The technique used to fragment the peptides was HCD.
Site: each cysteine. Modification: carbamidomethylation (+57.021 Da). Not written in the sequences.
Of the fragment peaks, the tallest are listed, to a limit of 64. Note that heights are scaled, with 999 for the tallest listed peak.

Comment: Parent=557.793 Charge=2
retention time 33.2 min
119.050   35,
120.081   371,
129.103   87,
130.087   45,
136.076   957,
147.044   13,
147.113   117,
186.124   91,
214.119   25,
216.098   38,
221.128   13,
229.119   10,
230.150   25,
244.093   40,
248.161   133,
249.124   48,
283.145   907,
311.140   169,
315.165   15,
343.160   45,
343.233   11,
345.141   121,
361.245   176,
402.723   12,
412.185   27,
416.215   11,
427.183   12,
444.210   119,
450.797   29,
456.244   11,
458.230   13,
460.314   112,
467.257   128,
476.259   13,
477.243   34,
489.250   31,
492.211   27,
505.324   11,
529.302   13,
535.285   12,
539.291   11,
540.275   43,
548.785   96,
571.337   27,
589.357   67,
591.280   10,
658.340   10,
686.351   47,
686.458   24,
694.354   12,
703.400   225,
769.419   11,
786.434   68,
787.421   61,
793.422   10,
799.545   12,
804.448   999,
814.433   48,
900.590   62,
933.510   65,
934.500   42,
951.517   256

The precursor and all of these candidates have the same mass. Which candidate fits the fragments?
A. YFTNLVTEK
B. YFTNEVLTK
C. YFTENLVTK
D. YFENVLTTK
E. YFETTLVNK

B fits best. Count the b and y ions that match: 9 for A, 12 for B, 10 for C, 7 for D and 6 for E.

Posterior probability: 0.99
Peak identities: immonium F = 120.08, y1-H2O = 129.10, y1-NH3 = 130.09, immonium Y = 136.08, y1 = 147.11, internal TN = 216.10, internal FT-CO = 221.13, internal EV = 229.12, y2-H2O = 230.15, internal NE = 244.09, y2 = 248.16, internal FT = 249.12, a2 = 283.15, b2 = 311.14, internal NEV = 343.16, y3-H2O = 343.23, internal TNE = 345.14, y3 = 361.25, y7 2+ = 402.72, b3 = 412.19, internal TNEV = 444.21, internal NEVL = 456.24, y4 = 460.31, y8-H2O 2+ = 467.26, y8 2+ = 476.26, internal FTNE = 492.21, p-H2O 2+ = 548.79, y5 = 589.36, y6 = 703.40, y7-H2O = 786.43, y7-NH3 = 787.42, y7 = 804.45, y8-H2O = 933.51, y8 = 951.52